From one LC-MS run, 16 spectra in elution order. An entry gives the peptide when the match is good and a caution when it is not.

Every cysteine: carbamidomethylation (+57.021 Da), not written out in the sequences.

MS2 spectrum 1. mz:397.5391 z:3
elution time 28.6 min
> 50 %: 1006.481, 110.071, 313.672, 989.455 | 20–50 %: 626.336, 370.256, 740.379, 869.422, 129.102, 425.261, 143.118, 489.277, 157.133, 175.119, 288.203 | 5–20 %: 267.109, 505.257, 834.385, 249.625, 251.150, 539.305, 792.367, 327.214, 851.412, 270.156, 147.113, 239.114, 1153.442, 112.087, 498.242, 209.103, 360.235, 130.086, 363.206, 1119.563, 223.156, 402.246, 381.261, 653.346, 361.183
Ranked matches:
* ALHESNNHIR - near certain
Modifications: none | Monoisotopic mass: 1189.5952 Da
Matched peaks:
175.119 → y(1)
288.203 → y(2)
425.261 → y(3)
539.305 → y(4)
270.156 → y(4)++
653.346 → y(5)
740.379 → y(6)
869.422 → y(7)
1006.481 → y(8)
1119.563 → y(9)
851.412 → y(7)-H2O
989.455 → y(8)-NH3
157.133 → a(2)
223.156 → internal-LH-CO
239.114 → internal-HE-CO
251.150 → internal-LH
267.109 → internal-HE
110.071 → H immonium
112.087 → R-NH3 immonium

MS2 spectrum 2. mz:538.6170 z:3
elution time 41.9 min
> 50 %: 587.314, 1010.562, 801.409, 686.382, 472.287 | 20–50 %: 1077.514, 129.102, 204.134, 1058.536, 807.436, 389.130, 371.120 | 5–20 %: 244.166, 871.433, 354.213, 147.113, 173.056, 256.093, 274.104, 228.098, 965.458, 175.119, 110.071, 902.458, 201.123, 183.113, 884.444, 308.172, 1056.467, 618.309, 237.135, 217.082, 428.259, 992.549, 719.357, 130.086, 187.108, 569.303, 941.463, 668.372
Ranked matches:
* EVAQKPIETGEDVAK - very likely
Modifications: none | Monoisotopic mass: 1612.8308 Da
Matched peaks:
147.113 → y(1)
618.309 → y(6)
719.357 → y(7)
1058.536 → y(10)
129.102 → y(1)-H2O
130.086 → y(1)-NH3
201.123 → a(2)

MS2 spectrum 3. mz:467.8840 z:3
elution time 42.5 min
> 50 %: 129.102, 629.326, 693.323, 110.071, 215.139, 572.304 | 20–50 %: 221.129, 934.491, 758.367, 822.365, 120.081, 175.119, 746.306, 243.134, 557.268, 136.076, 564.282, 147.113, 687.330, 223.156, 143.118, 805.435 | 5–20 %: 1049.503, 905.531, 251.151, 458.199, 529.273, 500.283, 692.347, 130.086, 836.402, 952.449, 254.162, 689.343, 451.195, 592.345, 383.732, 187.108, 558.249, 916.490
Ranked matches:
* REDGVVGMDMHR - very likely
Modifications: none | Monoisotopic mass: 1400.6289 Da
Matched peaks:
175.119 → y(1)
558.249 → y(4)
746.306 → y(6)
458.199 → b(4)
557.268 → b(5)
529.273 → a(5)
110.071 → H immonium

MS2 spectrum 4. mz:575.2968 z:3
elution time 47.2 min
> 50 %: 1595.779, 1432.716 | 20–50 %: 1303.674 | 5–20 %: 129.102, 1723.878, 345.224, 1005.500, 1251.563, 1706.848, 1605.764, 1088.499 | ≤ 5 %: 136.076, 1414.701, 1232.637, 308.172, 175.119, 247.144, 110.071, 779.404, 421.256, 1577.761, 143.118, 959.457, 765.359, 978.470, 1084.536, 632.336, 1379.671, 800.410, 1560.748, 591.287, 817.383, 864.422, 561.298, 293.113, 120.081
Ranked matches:
* KYEAARPEFATDGIR - near certain
Modifications: none | Monoisotopic mass: 1722.8689 Da
Matched peaks:
175.119 → y(1)
345.224 → y(3)
561.298 → y(5)
632.336 → y(6)
779.404 → y(7)
1005.500 → y(9)
1232.637 → y(11)
1303.674 → y(12)
1432.716 → y(13)
1595.779 → y(14)
1414.701 → y(13)-H2O
1577.761 → y(14)-H2O
1723.878 → precursor
293.113 → internal-YE
120.081 → F immonium
136.076 → Y immonium

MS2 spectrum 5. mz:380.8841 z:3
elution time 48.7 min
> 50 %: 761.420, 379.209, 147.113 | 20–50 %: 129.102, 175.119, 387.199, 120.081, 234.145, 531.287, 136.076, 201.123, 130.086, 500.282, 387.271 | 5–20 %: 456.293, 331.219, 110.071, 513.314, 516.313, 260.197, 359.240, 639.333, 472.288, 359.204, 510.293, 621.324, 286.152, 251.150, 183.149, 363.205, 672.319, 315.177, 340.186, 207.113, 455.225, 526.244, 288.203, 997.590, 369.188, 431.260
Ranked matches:
* KNPDVAELVR - very likely
Modifications: none | Monoisotopic mass: 1139.6299 Da
Matched peaks:
175.119 → y(1)
387.271 → y(3)
516.313 → y(4)
455.225 → b(4)
Looks chimeric with: RETLESYIK (3+), giving y(1) 147.113, y(2) 260.197, b(2) 286.152, b(3) 387.199, b(4) 500.282, y(4) 510.293, y(5) 639.333

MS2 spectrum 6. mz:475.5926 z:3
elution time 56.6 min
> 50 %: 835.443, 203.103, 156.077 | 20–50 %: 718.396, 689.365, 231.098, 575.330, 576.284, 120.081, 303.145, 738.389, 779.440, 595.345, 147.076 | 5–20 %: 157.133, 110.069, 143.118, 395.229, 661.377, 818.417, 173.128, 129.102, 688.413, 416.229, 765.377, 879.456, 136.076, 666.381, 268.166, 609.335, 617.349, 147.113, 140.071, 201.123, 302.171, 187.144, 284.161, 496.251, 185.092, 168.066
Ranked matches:
* LTALESGSATVTFK - very likely
Modifications: none | Monoisotopic mass: 1423.7559 Da
Matched peaks:
147.113 → y(1)
395.229 → y(3)
595.345 → y(5)
666.381 → y(6)
129.102 → y(1)-H2O
879.456 → y(9)-H2O
268.166 → b(3)-H2O
187.144 → a(2)
120.081 → F immonium

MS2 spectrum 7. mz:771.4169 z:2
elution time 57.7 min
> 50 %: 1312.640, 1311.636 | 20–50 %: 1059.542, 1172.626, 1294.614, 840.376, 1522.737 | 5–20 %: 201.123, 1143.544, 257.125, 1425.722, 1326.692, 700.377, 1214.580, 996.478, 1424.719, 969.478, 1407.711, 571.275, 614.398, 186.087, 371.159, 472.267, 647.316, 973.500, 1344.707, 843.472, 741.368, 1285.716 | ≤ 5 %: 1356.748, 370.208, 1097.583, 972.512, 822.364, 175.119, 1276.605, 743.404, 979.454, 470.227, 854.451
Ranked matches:
* GQAIISENDGVVAIR - near certain
Modifications: none | Monoisotopic mass: 1540.8209 Da
Matched peaks:
175.119 → y(1)
614.398 → y(6)
843.472 → y(8)
972.512 → y(9)
1059.542 → y(10)
1172.626 → y(11)
1285.716 → y(12)
1356.748 → y(13)
186.087 → b(2)
257.125 → b(3)
370.208 → b(4)

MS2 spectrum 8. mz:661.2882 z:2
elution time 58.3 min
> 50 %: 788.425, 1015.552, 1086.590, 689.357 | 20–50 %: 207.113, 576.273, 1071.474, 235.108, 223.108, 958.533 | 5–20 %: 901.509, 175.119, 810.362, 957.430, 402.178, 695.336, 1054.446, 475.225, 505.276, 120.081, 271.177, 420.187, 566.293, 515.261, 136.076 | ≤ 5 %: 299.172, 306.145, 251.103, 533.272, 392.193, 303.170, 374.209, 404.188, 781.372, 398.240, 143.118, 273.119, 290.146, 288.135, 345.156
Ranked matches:
* SYNFDEYIDR - near certain
Modifications: none | Monoisotopic mass: 1320.5622 Da
Matched peaks:
175.119 → y(1)
290.146 → y(2)
566.293 → y(4)
695.336 → y(5)
810.362 → y(6)
957.430 → y(7)
1071.474 → y(8)
251.103 → b(2)
273.119 → y(2)-NH3
1054.446 → y(8)-NH3
223.108 → a(2)
120.081 → F immonium
136.076 → Y immonium

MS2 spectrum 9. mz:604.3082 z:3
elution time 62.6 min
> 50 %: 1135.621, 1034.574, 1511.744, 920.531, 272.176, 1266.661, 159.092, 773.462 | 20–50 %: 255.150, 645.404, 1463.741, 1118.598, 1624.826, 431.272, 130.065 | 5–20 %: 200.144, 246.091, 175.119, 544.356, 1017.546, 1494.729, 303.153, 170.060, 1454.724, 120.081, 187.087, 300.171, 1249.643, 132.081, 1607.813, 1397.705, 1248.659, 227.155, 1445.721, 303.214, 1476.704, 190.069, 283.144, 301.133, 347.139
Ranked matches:
* WLGGMMTNFQTIQKR - near certain
Modifications: none | Monoisotopic mass: 1809.9018 Da
Matched peaks:
175.119 → y(1)
303.214 → y(2)
431.272 → y(3)
544.356 → y(4)
645.404 → y(5)
773.462 → y(6)
920.531 → y(7)
1034.574 → y(8)
1135.621 → y(9)
1266.661 → y(10)
1397.705 → y(11)
1454.724 → y(12)
1511.744 → y(13)
1624.826 → y(14)
300.171 → b(2)
1017.546 → y(8)-NH3
1118.598 → y(9)-NH3
1248.659 → y(10)-H2O
1249.643 → y(10)-NH3
1494.729 → y(13)-NH3
1607.813 → y(14)-NH3
272.176 → a(2)
246.091 → internal-GGM
347.139 → internal-MTN
120.081 → F immonium
159.092 → W immonium

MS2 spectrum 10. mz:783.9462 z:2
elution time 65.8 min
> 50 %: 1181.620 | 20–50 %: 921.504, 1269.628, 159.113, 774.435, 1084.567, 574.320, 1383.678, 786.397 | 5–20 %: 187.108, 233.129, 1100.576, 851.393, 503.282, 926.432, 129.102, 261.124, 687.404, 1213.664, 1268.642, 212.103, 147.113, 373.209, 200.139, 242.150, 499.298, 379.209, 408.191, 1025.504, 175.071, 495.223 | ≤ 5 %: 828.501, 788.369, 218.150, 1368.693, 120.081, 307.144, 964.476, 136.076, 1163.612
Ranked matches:
* IAGIIGESIVDGPGIR - toss-up
Matched peaks:
499.298 → y(5)
242.150 → b(3)

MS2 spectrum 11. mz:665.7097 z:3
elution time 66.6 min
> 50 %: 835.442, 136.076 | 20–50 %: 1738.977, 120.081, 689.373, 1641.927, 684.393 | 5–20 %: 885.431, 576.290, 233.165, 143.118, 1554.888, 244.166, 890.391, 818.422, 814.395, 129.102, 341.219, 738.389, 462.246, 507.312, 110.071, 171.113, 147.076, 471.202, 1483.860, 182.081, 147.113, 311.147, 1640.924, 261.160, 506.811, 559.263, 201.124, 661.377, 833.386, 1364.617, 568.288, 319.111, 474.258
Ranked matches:
* GLSPSAELIDLRPIDVTAK - toss-up
Matched peaks:
147.113 → y(1)
506.811 → y(9)++
1640.924 → y(15)
171.113 → b(2)
129.102 → y(1)-H2O
201.124 → y(2)-NH3
143.118 → a(2)

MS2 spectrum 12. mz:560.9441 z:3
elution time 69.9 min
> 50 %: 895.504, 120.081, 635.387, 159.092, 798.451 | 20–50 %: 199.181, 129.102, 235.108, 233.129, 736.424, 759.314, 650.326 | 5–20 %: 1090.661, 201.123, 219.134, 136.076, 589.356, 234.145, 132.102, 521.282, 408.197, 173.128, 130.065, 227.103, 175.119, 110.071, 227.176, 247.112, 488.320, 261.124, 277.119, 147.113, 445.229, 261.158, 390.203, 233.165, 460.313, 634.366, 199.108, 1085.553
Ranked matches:
* KDDVGEDWFELISK - very likely
Modifications: none | Monoisotopic mass: 1679.8043 Da
Matched peaks:
147.113 → y(1)
234.145 → y(2)
460.313 → y(4)
589.356 → y(5)
736.424 → y(6)
759.314 → b(7)
129.102 → y(1)-H2O
227.103 → b(2)-NH3
390.203 → internal-FEL
120.081 → F immonium
159.092 → W immonium

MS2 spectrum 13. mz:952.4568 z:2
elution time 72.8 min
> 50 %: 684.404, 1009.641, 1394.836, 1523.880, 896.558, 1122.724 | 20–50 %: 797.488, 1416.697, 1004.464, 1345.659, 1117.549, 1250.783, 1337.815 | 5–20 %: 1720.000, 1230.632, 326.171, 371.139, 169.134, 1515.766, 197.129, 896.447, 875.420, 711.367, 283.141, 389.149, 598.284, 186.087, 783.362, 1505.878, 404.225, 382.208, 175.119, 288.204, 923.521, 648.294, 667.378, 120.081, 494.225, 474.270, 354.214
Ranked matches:
* EMQVADLIENLEDTQR - near certain
Modifications: none | Monoisotopic mass: 1902.8993 Da
Matched peaks:
175.119 → y(1)
404.225 → y(3)
648.294 → y(5)
875.420 → y(7)
1004.464 → y(8)
1117.549 → y(9)
1230.632 → y(10)
1345.659 → y(11)
1416.697 → y(12)
1515.766 → y(13)
389.149 → b(3)
494.225 → y(8)-NH3++
371.139 → b(3)-H2O
Looks chimeric with: ANPVEGSQIIVIPLGELR (2+), giving b(2) 186.087, b(3) 283.141, y(2) 288.204, b(4) 382.208, y(4) 474.270, y(6) 684.404, b(8) 783.362, y(7) 797.488, b(9) 896.447, y(8) 896.558, y(9) 1009.641, y(10) 1122.724, y(11) 1250.783, y(12) 1337.815, y(13) 1394.836, y(14) 1523.880, y(16) 1720.000

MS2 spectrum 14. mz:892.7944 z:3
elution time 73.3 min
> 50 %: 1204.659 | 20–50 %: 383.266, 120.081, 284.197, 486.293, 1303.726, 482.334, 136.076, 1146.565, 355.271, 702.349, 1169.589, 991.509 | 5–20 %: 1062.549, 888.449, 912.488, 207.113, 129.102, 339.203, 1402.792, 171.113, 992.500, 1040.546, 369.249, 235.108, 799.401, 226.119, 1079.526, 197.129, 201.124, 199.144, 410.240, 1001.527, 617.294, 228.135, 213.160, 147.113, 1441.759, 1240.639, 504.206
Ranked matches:
* QILM(+15.99)EAPLQEAFVQAPAESLAEFK - very likely
Modifications: oxidation on M4 | Monoisotopic mass: 2675.3517 Da
Matched peaks:
147.113 → y(1)
991.509 → y(9)
1062.549 → y(10)
702.349 → b(6)
799.401 → b(7)
912.488 → b(8)
1040.546 → b(9)
1169.589 → b(10)
129.102 → y(1)-H2O
339.203 → internal-PLQ
410.240 → internal-APLQ
120.081 → F immonium

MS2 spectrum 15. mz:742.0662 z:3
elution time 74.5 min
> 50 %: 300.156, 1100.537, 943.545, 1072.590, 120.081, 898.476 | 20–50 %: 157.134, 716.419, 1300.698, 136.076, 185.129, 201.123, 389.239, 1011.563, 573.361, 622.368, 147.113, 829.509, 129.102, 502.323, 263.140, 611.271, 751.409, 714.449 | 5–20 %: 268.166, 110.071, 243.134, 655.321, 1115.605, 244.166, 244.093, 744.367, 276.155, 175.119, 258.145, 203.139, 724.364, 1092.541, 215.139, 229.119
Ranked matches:
* FPGIGNGTLQDILFEAGIHPK - very likely
Modifications: none | Monoisotopic mass: 2223.1688 Da
Matched peaks:
147.113 → y(1)
244.166 → y(2)
622.368 → y(6)
751.409 → y(7)
898.476 → y(8)
1011.563 → y(9)
744.367 → b(8)
1100.537 → b(11)
129.102 → y(1)-H2O
268.166 → internal-PGI
110.071 → H immonium
120.081 → F immonium

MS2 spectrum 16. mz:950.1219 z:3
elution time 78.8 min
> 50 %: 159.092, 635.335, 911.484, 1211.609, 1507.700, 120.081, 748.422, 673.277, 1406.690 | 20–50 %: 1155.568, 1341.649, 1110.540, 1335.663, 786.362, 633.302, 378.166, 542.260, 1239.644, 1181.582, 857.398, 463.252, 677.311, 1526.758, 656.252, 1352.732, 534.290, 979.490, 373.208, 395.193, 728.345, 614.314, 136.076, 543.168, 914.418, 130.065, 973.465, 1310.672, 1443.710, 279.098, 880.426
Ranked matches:
* IGGVSAEPPAEFWPALESFLDDM(+15.99)PEK - toss-up
Matched peaks:
373.208 → y(3)
1507.700 → y(13)
614.314 → b(7)
1155.568 → b(12)
1341.649 → b(13)
395.193 → internal-AEPP
542.260 → internal-PPAEF
728.345 → internal-PPAEFW
120.081 → F immonium
159.092 → W immonium

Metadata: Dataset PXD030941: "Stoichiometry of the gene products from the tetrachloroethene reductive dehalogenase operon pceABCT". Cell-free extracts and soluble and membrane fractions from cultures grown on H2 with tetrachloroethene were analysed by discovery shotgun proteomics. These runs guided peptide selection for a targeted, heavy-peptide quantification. Digestion of the proteins employed trypsin. Instrument for these spectra: Orbitrap Exploris 480.